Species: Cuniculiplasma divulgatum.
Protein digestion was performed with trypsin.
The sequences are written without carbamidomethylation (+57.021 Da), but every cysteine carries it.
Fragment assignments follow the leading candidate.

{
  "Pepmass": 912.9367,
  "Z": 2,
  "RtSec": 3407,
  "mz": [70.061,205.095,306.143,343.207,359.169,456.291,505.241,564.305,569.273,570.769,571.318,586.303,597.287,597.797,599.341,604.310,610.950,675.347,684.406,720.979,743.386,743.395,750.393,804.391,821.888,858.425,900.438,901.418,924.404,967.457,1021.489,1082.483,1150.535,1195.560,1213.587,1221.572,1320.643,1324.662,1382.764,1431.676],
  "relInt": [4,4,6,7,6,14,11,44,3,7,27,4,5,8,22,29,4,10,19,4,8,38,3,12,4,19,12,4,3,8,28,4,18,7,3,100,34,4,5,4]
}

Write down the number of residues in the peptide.
Length: 17 residues.

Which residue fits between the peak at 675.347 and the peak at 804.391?
The separation is 129.044, consistent with glutamate (E) at residue mass 129.043.

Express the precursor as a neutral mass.
With 1.00728 as the proton mass, (m/z − 1.00728) × 2 = 1823.859 Da.

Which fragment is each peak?
205.10 b(2)+, 306.14 b(3)+, 359.17 b(4)-H2O+, 505.24 b(5)+, 586.30 b(6)-H2O+, 597.29 int PDGDVI, 604.31 b(6)+, 675.35 b(7)+, 743.40 y(7)+, 804.39 b(8)+, 858.43 y(8)+, 967.46 b(9)+, 1021.49 y(9)+, 1082.48 b(10)+, 1150.54 y(10)+, 1221.57 y(11)+, 1320.64 y(12)+, 1431.68 y(13)-NH3+

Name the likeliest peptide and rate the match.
{"GFTAQVAEYDPDGDVIK": "very strong, 99%"}

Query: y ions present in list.
y7, y8, y9, y10, y11 and y12.

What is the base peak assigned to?
At m/z 1221.572: y(11)+, corresponding to the last 11 residues (AEYDPDGDVIK), charge 1+.